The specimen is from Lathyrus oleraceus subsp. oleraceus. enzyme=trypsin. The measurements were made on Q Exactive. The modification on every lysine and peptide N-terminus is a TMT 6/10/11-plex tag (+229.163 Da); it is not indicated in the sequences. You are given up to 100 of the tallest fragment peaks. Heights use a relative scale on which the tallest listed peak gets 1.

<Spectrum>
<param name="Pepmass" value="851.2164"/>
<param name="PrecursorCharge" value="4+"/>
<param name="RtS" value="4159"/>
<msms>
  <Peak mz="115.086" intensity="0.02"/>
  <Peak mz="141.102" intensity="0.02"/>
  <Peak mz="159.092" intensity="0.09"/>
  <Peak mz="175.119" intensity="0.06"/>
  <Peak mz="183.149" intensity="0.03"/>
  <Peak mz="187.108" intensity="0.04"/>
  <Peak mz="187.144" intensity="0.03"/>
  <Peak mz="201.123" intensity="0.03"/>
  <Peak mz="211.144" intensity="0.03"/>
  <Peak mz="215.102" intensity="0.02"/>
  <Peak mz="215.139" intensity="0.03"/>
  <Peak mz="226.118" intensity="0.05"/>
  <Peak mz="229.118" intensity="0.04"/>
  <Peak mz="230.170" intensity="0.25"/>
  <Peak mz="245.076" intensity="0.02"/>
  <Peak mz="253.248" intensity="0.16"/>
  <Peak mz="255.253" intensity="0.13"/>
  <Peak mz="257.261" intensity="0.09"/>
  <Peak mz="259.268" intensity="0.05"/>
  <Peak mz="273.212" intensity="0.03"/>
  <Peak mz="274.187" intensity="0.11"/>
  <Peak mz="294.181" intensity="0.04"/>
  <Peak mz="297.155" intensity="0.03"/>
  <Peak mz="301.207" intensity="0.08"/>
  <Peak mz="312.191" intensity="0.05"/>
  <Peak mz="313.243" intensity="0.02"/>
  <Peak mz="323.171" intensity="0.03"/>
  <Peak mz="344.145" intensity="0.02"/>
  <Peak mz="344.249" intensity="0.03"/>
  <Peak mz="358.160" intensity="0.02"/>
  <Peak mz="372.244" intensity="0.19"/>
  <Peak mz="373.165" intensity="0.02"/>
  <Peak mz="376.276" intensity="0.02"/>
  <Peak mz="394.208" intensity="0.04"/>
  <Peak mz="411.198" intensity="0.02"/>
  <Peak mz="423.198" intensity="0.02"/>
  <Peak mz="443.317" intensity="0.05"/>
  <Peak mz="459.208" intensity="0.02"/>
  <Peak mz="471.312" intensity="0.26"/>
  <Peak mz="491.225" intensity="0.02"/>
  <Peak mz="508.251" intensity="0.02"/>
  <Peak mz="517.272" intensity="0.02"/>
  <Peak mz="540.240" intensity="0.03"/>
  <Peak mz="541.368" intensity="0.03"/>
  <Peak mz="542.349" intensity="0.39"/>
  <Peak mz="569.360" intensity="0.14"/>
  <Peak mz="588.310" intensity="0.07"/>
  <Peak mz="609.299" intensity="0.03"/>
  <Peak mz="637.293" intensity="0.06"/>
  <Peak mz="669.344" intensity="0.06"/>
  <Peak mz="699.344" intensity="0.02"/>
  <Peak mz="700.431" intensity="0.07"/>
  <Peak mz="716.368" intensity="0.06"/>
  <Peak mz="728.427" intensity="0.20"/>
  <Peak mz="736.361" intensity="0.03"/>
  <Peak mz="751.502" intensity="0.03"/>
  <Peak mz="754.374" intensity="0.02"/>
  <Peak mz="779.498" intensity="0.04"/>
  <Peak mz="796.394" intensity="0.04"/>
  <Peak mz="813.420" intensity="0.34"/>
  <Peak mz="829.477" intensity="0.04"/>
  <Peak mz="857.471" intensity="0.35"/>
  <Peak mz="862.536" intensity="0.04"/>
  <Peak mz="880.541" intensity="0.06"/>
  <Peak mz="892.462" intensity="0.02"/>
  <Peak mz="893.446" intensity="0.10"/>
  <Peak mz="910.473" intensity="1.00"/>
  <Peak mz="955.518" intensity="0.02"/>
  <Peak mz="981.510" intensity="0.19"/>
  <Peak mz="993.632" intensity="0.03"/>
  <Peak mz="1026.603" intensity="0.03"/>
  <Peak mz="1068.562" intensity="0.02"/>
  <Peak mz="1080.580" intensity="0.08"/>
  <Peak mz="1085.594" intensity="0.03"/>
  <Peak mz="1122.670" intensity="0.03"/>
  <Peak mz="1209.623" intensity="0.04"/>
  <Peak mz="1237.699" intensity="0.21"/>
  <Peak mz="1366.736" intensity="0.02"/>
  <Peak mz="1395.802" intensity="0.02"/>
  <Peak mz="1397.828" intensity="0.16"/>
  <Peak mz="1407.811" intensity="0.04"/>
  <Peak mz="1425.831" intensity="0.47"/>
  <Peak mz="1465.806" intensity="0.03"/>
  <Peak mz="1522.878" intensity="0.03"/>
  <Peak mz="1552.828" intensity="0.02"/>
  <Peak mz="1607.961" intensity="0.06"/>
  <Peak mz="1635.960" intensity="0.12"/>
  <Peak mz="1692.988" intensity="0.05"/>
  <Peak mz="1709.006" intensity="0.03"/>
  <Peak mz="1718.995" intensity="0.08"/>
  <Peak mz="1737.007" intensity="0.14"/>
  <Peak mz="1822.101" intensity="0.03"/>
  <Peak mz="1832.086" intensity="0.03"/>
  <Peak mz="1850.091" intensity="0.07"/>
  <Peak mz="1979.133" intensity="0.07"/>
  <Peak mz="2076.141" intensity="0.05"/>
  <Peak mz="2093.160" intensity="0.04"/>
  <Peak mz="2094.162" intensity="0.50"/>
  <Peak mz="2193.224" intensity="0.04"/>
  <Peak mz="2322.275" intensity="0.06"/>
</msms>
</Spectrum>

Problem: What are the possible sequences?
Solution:
* AAVAWEPNKPLTIEDVEVAPPQANEVR (very high)

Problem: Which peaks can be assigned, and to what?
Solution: 159.092 [W immonium], 175.119 [y1], 183.149 [internal PL-CO], 187.108 [internal DV-CO], 187.144 [internal LT-CO], 201.123 [internal VE-CO], 211.144 [internal PL], 215.102 [internal DV], 215.139 [internal LT], 226.118 [internal PQ], 229.118 [internal VE], 230.170 [intact tag], 245.076 [internal ED], 273.212 [a1], 274.187 [y2], 294.181 [internal PLT-H2O], 297.155 [internal PQA], 301.207 [b1], 312.191 [internal PLT], 323.171 [internal PPQ], 344.145 [internal EDV], 344.249 [a2], 358.160 [internal IED], 372.244 [b2], 394.208 [internal APPQ], 411.198 [internal PQAN], 443.317 [a3], 459.208 [internal TIED], 471.312 [b3], 508.251 [internal PPQAN], 517.272 [y4], 540.240 [internal PQANE], 542.349 [b4], 569.360 [internal PNK], 588.310 [y5], 637.293 [internal PPQANE], 669.344 [internal PLTIED], 699.344 [y6-NH3], 700.431 [a5], 716.368 [y6], 728.427 [b5], 779.498 [internal PNKPL], 796.394 [y7-NH3], 813.420 [y7], 829.477 [a6], 857.471 [b6], 880.541 [internal PNKPLT], 892.462 [y8-H2O], 893.446 [y8-NH3], 910.473 [y8], 981.510 [y9], 1068.562 [b8], 1080.580 [y10], 1209.623 [y11], 1397.828 [a9], 1407.811 [b9-H2O], 1425.831 [b9], 1522.878 [b10], 1607.961 [a11], 1635.960 [b11], 1709.006 [a12], 1718.995 [b12-H2O], 1737.007 [b12], 1822.101 [a13], 1832.086 [b13-H2O], 1850.091 [b13], 1979.133 [b14], 2076.141 [b15-H2O], 2094.162 [b15], 2193.224 [b16], 2322.275 [b17]

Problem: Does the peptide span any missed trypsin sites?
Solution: Count: 0.

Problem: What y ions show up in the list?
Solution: y1, y2, y4, y5, y6, y7, y8, y9, y10 and y11.

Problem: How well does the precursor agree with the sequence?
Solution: The calculated m/z equals 851.2172; accordingly, the error equals -0.9 ppm.

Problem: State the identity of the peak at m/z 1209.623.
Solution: That peak, m/z 1209.623, is y11: the last 11 residues (EVAPPQANEVR), charge 1+.